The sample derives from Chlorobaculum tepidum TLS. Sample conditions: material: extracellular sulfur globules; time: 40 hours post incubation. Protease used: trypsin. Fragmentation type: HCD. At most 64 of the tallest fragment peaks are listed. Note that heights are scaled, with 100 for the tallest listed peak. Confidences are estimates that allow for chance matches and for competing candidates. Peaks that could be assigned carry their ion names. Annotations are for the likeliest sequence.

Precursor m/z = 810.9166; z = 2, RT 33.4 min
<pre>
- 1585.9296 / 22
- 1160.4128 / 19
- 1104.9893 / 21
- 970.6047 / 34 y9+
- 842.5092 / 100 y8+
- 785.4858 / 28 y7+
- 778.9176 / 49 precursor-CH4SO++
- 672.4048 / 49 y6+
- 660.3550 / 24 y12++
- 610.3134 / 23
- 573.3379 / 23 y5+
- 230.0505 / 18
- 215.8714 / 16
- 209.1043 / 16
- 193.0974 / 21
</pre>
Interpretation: VSDSM(ox)DKGIVVAVER [probable, 90%]
Mods: oxidation on M5; Molecular formula: C67H117N19O25S; Calculated monoisotopic mass: 1619.8189 Da; Backbone bonds with an ion: 6 of 14; From protein: Small ribosomal subunit protein uS17 (rpsQ, Q8KAI1); Neutral mass: 1619.819 Da